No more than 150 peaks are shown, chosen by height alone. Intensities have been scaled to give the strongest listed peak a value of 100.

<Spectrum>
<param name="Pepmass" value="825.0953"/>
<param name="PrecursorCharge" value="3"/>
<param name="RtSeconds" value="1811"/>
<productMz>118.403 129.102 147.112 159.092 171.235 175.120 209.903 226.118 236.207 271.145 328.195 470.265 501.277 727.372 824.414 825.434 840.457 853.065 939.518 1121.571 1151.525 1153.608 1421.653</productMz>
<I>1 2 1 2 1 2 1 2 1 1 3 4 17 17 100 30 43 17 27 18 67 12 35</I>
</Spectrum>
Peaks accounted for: y1 (175.120) | y4 (501.277) | y9 (1151.525) | y12 (1421.653) | b7 (727.372) | b8 (840.457) | b9 (939.518) | b9++ (470.265)
Call: RVPGSTELVIGNVEDDKYPTQR (90%)
Formula: C106H173N31O37; Calculated mass: 2472.2609 Da; Mass error: +1.3 ppm; Bond coverage: 7 of 21; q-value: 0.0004; Protein: Galactokinase (CHLRE_17g732300v5, A0A2K3CR25); Location: 90-111

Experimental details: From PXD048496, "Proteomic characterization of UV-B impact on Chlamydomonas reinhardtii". Material from Chlamydomonas reinhardtii was analysed. Conditions of this sample: material: cells, membrane-enriched pellet; treatment: UV-B; time: 16 h; medium: High Salt Medium. Cleaved with trypsin. Instrument for these spectra: Q Exactive HF.